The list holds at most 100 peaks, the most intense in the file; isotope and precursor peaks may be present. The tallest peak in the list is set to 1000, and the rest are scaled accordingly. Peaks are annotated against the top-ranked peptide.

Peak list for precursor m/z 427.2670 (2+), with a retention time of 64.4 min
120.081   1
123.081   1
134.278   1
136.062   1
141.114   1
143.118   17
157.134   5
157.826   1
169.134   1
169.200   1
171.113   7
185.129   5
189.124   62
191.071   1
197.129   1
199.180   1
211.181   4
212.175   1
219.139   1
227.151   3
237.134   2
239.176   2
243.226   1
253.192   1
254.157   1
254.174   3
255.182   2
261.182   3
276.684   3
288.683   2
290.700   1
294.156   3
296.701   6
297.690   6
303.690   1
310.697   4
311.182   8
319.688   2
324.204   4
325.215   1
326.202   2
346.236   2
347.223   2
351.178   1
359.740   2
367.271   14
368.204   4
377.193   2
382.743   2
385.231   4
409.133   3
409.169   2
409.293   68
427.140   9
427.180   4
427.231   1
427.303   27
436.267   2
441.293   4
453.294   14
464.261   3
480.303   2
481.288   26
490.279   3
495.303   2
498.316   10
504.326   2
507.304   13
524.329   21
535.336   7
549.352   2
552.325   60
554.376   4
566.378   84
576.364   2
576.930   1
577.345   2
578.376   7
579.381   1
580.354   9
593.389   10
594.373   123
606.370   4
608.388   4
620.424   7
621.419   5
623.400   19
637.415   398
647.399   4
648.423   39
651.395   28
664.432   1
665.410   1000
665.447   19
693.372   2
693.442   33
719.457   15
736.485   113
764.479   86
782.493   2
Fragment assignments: 189.124 y2, 311.182 b3, 368.204 b4, 481.288 b5, 594.373 b6, 297.690 b6++, 665.410 b7, 764.479 b8, 382.743 b8++, 171.113 y2-H2O, 294.156 b3-NH3, 351.178 b4-NH3, 464.261 b5-NH3, 576.364 b6-H2O, 577.345 b6-NH3, 288.683 b6-H2O++, 647.399 b7-H2O, 324.204 b7-H2O++, 453.294 a5, 566.378 a6, 637.415 a7, 736.485 a8, 157.134 LA-CO internal, 185.129 LA internal, 608.388 PRGLLA internal
Candidate: GPRGLLAVA - confident
Modifications: none | Formula: C38H68N12O10 | Monoisotopic mass: 852.5181 Da | Bonds covered: 6 of 8 | Protein match: Translocon-associated protein subunit alpha (SSR1, P43307) | Organism: Homo sapiens

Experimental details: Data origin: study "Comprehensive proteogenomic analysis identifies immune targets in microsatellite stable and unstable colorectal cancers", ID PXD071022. Derived from Homo sapiens. Recorded for this sample: material: primary tumor tissue (large intestine); clinical group: mucinous adenocarcinoma; extract: HLA class I peptides (W6/32 immunoprecipitation). Data were acquired on peptides that had not been treated with a protease. The instrument in this experiment was Orbitrap Ascend.